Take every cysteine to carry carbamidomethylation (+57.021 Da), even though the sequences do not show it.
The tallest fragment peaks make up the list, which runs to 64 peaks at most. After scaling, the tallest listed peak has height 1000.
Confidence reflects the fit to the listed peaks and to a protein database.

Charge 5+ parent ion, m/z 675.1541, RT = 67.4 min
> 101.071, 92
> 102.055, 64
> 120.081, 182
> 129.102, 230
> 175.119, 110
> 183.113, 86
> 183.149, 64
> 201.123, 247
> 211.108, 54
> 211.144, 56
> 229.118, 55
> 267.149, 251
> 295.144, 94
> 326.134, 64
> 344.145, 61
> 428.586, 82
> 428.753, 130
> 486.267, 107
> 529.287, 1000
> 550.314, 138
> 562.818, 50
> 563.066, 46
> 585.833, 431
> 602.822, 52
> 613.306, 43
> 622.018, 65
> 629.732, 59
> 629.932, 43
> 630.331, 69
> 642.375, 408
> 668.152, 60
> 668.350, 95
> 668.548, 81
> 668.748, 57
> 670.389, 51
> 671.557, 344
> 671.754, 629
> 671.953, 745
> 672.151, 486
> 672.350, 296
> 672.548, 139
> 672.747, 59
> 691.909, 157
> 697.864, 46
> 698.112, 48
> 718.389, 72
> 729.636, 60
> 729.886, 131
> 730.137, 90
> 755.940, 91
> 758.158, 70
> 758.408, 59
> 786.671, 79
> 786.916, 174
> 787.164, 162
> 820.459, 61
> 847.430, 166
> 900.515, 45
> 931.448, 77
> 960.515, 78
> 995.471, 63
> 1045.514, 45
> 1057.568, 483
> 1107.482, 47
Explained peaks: 175.119 (y1); 630.331 (y5); 428.753 (y7^2); 486.267 (y8^2); 550.314 (y9^2); 585.833 (y10^2); 642.375 (y11^2); 428.586 (y11^3); 691.909 (y12^2); 755.940 (y13^2); 820.459 (y14^2); 670.389 (y17^3); 229.118 (b2); 344.145 (b3); 1107.482 (b9); 931.448 (b15^2); 995.471 (b16^2); 613.306 (y5-NH3); 211.108 (b2-H2O); 326.134 (b3-H2O); 102.055 (a1); 201.123 (a2); 671.557 (precursor-H2O^5); 671.754 (precursor-NH3^5); 101.071 (imm. Q); 671.953 (precursor-NH3^5 M+1); 672.151 (precursor-NH3^5 M+2); 672.350 (precursor-NH3^5 M+3)
Peptide matches:
#1 EVDLKDYEDQQKQLEQVIAKDLLPSRDR - 99%
PTMs: none
Precursor error: -0.8 ppm
Share of listed intensity explained: 53%
Cleavages seen: 14 of 27
Source protein: Fibrinogen alpha chain (FGA, P02671)
Order not shown by the fragments: E1-V2, L4-D9, K12-L14, P24-D27

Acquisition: The sample comes from Homo sapiens. Sample details: run type: fraction series; material: ureter tissue; clinical group: healthy; extract: whole tissue protein extract, OFFGel isoelectric focusing prefractionation, tryptic digest; method: Q Exactive, 120 min reversed-phase gradient, DDA; fraction: OFFGel fraction 9. Digestion of the proteins employed trypsin. The technique used to fragment the peptides was HCD.